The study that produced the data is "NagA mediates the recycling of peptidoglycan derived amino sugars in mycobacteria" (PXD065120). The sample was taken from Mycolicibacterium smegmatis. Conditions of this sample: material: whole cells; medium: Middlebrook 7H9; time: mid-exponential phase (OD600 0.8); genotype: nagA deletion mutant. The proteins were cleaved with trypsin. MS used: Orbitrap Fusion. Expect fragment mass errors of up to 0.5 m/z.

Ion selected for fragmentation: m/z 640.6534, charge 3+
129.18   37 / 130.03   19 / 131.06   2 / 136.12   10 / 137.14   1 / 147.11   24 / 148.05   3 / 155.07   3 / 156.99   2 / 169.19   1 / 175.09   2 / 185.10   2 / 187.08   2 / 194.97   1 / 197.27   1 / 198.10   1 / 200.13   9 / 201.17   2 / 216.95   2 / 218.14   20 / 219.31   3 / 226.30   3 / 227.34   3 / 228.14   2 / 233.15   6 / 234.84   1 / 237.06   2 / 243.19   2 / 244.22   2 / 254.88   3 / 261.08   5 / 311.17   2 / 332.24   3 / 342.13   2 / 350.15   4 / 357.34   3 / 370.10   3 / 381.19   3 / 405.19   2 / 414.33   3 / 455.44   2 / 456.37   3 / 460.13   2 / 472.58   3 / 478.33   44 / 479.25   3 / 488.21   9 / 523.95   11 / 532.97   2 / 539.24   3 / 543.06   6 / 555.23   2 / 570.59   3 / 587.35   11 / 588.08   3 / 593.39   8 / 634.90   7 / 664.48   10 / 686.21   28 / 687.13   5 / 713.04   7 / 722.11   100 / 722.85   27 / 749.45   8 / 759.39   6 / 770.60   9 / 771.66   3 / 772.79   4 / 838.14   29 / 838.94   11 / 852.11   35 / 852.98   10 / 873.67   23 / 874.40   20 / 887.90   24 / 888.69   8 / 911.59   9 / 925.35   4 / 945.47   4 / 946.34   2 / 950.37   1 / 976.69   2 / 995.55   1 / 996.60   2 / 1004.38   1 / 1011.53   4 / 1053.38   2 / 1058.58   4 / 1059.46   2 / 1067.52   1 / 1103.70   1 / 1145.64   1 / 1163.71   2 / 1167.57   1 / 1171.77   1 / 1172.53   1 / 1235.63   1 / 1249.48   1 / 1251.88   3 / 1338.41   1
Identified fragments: 147.11 = y1+, 218.14 = y2+, 381.19 = y3+, 478.33 = y4+, 593.39 = y5+, 749.45 = y6+, 523.95 = y9++, 488.21 = b5+, 759.39 = b7+, 874.40 = b8+, 945.47 = b9+, 1058.58 = b10+, 664.48 = b12++, 722.11 = b13++, 770.60 = b14++, 852.11 = b15++, 200.13 = y2-H2O+, 129.18 = b2+ or y1-H2O+, 136.12 = imm. Y, 479.25 = y4+ 13C, 946.34 = b9+ 13C, 1059.46 = b10+ 13C
Best hit: AGETERDDALIRDPYAK (confidence 99%)
Mass error: -0.1 ppm
Observed mass: 1918.938 Da